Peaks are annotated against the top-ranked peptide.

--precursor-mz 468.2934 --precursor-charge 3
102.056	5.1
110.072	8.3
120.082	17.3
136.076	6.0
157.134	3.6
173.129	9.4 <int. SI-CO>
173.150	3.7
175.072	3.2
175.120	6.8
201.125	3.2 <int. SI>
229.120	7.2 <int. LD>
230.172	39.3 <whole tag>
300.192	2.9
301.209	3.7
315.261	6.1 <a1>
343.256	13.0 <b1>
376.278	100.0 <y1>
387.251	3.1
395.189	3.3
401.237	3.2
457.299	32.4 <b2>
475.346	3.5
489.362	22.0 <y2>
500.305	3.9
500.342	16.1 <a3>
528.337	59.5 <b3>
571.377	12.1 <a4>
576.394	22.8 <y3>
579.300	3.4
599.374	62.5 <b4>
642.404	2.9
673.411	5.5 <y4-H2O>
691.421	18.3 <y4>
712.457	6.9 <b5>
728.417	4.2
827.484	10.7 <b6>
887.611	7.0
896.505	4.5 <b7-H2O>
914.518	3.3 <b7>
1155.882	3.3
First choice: [+229.1629]-LNAALDSIK[+229.1629]
Posterior probability: 0.99
Calculated monoisotopic mass: 1401.8597 Da
Precursor mass error: -1.0 ppm
Share of listed intensity explained: 82%
Protein's organism: Cupriavidus necator
Order taken from the database: none

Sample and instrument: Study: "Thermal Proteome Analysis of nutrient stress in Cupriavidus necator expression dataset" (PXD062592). Biological source: Cupriavidus necator H16. Sample conditions: strain: H16; material: cells. Digestion of the proteins employed trypsin. MS instrument: Q Exactive. Processing: isotope clusters collapsed and converted to charge 1; other peaks left as measured.